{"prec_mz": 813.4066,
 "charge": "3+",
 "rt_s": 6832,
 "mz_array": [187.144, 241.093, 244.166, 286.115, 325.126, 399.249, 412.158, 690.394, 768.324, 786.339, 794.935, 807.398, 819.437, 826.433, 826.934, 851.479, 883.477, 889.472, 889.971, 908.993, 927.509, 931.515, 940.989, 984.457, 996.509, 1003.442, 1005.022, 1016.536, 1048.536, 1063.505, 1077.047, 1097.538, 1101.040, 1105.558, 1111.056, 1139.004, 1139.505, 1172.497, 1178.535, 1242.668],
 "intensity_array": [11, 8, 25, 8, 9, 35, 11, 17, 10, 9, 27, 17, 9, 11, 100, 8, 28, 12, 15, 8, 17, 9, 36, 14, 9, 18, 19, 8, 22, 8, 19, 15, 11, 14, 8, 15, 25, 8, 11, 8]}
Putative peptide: GGGGGGSQDLPM(+15.99)R(+10.01)PVDFSNLAPFK(+8.01) (90%)
Mods: oxidation on M12, a heavy SILAC label on R13 and a heavy SILAC label on K24 | Formula: C93[13C]12H162N24[15N]6O34S | Calculated mass: 2437.1815 Da | Share of listed intensity explained: 63% | Backbone bonds with an ion: 10 of 23 | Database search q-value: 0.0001 | Protein: ATP-dependent RNA helicase p62 (Rm62, P19109) | Observed mass: 2437.198 Da | Order not fixed by the main ion series: P11-R13, P14-D16, F17-A21, P22-K24
Matched peaks:
y14^2: 826.934
y16^2: 940.989
y3: 399.249
y15^2: 883.477
y14-CH4SO^2: 794.935
y18^2: 1048.536
y17^2: 1005.022
y19^2: 1077.047
prec-H2O^3: 807.398
y20^2: 1105.558
b13-H2O: 1178.535
b7-H2O: 412.158
b10-H2O: 768.324
b10: 786.339
b6-H2O: 325.126
y17-NH3^2: 996.509
y8: 931.515
b5: 286.115
y15-CH4SO^2: 851.479
y11: 1242.668
y18-CH4SO^2: 1016.536
y16-CH4SO^2: 908.993

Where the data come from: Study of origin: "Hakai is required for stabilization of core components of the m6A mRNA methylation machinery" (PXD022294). Derived from Drosophila melanogaster. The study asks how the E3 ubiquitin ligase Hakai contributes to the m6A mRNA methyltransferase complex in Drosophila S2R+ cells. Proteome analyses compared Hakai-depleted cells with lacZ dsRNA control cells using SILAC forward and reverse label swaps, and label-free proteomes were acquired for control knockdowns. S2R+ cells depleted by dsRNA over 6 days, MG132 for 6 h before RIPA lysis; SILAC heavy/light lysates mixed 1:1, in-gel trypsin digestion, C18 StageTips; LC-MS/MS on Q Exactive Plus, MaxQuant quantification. The sample: strain: S2R+; material: cells; silac mix: Hakai knockdown (heavy) vs lacZ control knockdown (light), forward. The digesting enzyme was trypsin. MS/MS on Q Exactive Plus, fragmentation by HCD.